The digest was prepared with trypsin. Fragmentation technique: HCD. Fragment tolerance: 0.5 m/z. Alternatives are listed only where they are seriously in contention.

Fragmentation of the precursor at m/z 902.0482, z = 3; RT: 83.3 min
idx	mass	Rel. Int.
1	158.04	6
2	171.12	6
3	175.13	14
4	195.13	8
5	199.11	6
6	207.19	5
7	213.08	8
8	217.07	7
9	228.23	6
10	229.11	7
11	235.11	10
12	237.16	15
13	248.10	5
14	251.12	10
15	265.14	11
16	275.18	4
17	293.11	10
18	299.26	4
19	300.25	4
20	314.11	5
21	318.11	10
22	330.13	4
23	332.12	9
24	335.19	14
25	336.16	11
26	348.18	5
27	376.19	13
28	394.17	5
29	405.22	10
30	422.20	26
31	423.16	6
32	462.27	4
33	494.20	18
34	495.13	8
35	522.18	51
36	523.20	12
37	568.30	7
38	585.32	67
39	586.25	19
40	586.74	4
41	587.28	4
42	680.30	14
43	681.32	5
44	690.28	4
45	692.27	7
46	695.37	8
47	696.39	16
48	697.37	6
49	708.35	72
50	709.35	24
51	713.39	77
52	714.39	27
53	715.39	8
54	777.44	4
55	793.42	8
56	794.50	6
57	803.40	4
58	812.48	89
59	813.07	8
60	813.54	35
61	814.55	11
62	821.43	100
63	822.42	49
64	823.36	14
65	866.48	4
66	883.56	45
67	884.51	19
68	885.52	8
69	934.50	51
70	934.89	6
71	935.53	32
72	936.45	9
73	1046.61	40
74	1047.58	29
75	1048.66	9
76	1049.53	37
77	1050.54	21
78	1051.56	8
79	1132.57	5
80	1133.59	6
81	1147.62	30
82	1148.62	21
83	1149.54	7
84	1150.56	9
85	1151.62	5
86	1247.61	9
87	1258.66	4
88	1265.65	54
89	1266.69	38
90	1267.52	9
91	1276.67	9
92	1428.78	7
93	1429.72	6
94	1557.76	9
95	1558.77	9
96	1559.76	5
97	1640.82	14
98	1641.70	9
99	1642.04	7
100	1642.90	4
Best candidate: no reliable match
Observed mass: 2703.123 Da